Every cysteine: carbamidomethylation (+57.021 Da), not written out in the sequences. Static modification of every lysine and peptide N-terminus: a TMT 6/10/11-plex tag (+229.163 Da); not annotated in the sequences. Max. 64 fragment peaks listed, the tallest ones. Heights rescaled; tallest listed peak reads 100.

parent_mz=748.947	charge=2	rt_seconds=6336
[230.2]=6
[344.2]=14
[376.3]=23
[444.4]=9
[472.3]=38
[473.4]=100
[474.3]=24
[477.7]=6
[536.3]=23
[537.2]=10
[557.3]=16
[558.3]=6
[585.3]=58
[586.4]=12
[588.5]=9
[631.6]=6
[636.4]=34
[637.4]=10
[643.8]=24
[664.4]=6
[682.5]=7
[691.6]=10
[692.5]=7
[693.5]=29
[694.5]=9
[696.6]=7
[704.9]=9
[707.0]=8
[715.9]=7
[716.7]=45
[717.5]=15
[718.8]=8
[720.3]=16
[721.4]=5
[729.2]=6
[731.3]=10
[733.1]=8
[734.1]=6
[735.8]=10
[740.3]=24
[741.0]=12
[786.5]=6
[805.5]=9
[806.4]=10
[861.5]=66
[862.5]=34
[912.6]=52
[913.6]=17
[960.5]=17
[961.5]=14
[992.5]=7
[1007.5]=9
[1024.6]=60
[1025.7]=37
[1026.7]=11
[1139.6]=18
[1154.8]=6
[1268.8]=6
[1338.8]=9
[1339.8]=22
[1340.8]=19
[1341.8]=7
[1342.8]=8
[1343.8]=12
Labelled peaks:
ion	m/z
b1	344.2
y1	376.3
a2	444.4
b2	472.3
y2	473.4
y2 iso1	474.3
a3	557.3
b3	585.3
b3 iso1	586.4
y3	636.4
y3 iso1	637.4
prec-H2O(2+)	740.3
b5	861.5
b5 iso1	862.5
y5	912.6
y5 iso1	913.6
b6-NH3	1007.5
b6	1024.6
y6	1025.7
y6 iso1	1026.7
Call: NQIYIYPK (very strong)
Molecular formula: C66[13C]8H115N13[15N]2O17; Monoisotopic mass: 1495.8804 Da; Intensity explained: 56%; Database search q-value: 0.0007; Protein match: Dedicator of cytokinesis protein 10 (DOCK10, Q96BY6); Stretches of unproven order: Y4-I5

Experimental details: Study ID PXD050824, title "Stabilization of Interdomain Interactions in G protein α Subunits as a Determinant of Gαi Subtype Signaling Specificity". Taxonomy: Homo sapiens. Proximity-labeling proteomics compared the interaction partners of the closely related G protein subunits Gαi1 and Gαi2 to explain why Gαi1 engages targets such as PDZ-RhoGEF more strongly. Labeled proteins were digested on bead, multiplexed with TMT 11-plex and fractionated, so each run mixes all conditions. Digestion protease: trypsin. MS instrument: Orbitrap Fusion | fragmentation: CID. Fragment masses are of low resolution, good to about 0.5 m/z.